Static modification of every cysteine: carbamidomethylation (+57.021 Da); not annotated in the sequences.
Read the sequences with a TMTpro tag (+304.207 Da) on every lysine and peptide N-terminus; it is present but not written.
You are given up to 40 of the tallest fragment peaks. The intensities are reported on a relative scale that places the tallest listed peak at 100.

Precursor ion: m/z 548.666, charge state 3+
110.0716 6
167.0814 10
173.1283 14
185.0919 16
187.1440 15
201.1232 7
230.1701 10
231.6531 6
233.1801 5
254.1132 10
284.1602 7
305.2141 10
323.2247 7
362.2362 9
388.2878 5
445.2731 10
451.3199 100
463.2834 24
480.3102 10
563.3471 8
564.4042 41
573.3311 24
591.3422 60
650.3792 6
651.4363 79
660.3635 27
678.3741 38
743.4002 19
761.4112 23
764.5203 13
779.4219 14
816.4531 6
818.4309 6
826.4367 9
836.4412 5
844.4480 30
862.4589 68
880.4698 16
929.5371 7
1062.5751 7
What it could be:
- GTQSTTISLK [99%]
Chemical formula: C59[13C]14H128N14[15N]4O23
Backbone bonds with an ion: 9 of 9
From protein: Alpha-2-macroglobulin (LOC103057914, A0A9F5J5F3)
Location: 918-927
Residues whose order the peaks leave open: none
What each peak is: y1 at 451.32; y2 at 564.40; y3 at 651.44; y4 at 764.52; b1 at 362.24; b2 at 463.28; b3 at 591.34; b4 at 678.37; b5 at 779.42; b6 at 880.47; b2-H2O at 445.27; b3-H2O at 573.33; b4-H2O at 660.36; b5-H2O at 761.41; b6-H2O at 862.46; b8-H2O at 1062.58; a3 at 563.35; a4 at 650.38; int. IS-CO at 173.13; int. IS at 201.12; whole tag at 305.21

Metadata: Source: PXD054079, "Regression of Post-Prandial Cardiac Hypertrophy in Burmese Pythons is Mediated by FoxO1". Species sampled: Python bivittatus. Enzymatic digestion was performed using trypsin. Instrument of acquisition: Q Exactive HF-X. Fragment m/z values are singly charged equivalents where a charge could be assigned, and as recorded otherwise.